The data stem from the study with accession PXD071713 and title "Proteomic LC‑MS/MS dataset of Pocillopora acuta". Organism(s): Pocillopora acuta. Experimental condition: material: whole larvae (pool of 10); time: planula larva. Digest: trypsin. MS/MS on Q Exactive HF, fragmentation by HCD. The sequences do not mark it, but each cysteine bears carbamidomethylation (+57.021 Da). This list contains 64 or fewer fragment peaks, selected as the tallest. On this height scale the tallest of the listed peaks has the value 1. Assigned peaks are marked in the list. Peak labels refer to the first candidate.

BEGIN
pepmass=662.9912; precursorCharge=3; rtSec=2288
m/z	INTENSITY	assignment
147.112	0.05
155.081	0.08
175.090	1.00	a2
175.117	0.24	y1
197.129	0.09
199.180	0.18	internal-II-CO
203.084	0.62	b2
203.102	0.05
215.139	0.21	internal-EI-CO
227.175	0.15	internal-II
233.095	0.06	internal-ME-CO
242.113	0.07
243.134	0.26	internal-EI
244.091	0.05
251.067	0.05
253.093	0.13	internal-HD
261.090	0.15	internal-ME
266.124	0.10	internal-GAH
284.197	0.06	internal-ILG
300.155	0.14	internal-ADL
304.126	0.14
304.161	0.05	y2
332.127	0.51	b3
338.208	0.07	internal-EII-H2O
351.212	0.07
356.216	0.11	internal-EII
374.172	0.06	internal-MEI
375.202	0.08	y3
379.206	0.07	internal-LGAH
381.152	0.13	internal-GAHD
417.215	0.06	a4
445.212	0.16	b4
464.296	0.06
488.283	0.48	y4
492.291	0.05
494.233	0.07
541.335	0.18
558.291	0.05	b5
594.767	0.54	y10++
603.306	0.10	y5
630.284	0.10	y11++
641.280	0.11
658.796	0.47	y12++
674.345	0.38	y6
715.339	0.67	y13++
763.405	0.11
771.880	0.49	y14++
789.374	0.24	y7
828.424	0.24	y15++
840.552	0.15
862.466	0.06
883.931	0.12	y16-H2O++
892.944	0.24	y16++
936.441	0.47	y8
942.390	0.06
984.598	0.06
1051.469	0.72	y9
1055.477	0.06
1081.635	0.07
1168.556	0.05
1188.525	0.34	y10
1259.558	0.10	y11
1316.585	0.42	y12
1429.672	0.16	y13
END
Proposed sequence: AMEIILGAHDFDADLAER [high, 99%]
Chemical formula: C86H135N23O29S
Monoisotopic mass: 1985.9517 Da
Intensity explained: 86%
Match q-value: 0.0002